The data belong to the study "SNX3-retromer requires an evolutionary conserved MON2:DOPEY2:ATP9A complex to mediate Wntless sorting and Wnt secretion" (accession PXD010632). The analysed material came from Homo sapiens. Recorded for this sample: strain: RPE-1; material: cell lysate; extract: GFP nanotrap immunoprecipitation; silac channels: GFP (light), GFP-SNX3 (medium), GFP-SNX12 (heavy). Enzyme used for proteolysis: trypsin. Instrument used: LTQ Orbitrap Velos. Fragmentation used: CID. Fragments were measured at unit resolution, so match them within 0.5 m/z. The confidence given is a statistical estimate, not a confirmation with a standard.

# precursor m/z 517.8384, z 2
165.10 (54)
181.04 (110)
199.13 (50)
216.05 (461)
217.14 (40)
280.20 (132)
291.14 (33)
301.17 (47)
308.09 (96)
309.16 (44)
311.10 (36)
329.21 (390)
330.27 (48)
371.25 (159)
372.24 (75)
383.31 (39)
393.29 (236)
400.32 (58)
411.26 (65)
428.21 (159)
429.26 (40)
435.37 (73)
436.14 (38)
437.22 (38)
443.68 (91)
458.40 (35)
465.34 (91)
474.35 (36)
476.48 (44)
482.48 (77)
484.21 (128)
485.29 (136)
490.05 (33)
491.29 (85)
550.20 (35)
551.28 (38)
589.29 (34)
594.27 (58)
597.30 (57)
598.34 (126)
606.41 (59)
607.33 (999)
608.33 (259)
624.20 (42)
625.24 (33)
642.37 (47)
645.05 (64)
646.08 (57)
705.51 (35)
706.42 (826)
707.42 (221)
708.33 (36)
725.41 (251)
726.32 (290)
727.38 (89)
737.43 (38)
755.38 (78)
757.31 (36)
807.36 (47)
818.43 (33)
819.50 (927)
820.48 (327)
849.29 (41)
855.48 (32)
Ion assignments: 181.04 (y_1), 280.20 (y_2), 393.29 (y_3), 607.33 (y_5), 706.42 (y_6), 819.50 (y_7), 216.05 (b_2), 329.21 (b_3), 428.21 (b_4), 642.37 (b_6), 755.38 (b_7), 589.29 (y_5-H2O), 465.34 (y_8-H2O 2+), 199.13 (b_2-NH3), 311.10 (b_3-H2O), 411.26 (b_4-NH3), 737.43 (b_7-H2O), 301.17 (a_3), 429.26 (b_4 isotope), 608.33 (y_5 isotope), 707.42 (y_6 isotope), 820.48 (y_7 isotope)
Ranking:
  SQLVTLLVR[Label:13C(6)], confident
Modified residues: a heavy SILAC label on R9 | Theoretical neutral mass: 1033.6591 Da | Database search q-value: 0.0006 | Protein: H(+)/Cl(-) exchange transporter 6 (CLCN6, P51797) | Neutral mass: 1033.662 Da | Order not fixed by the main ion series: S1-Q2, T5-L6